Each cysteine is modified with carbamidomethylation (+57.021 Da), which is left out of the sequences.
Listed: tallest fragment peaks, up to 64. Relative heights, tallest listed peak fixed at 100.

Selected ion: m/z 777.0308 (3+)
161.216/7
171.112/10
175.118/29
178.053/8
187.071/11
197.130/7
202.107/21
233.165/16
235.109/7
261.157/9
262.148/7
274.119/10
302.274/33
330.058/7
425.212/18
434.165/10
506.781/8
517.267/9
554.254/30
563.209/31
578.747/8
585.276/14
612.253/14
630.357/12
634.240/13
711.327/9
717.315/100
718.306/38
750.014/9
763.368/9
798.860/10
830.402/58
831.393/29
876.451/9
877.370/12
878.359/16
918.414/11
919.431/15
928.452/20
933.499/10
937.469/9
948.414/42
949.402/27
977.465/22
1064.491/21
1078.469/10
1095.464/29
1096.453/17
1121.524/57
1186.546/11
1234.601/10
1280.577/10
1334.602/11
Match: (fo)-NYQEAKDAFLGSFLYEYSR (high)
Mods: formylation on the N-terminus | Matched intensity: 56% | Organism: Bos taurus | Neutral mass: 2328.071 Da | Order taken from the database: N1-Q3, K6-D7
Assigned peaks: 175.118 = y1+ | 262.148 = y2+ | 425.212 = y3+ | 554.254 = y4+ | 717.315 = y5+ | 830.402 = y6+ | 977.465 = y7+ | 1064.491 = y8+ | 1121.524 = y9+ | 1234.601 = y10+ | 434.165 = b3+ | 563.209 = b4+ | 634.240 = b5+ | 877.370 = b7+ | 948.414 = b8+ | 1095.464 = b9+ | 1334.602 = b12-H2O+ | 171.112 = internal LG | 187.071 = internal DA | 233.165 = internal FL-CO | 235.109 = internal SF | 261.157 = internal FL

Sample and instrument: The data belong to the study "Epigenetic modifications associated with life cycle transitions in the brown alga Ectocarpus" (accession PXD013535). The sample is from Ectocarpus siliculosus. Sample conditions: strain: Ec32; material: histones from isolated nuclei; extract: acid-extracted histones, SDS-PAGE gel band, protease digest. The digest was prepared with trypsin. Data were collected with HCD fragmentation on Q Exactive HF-X.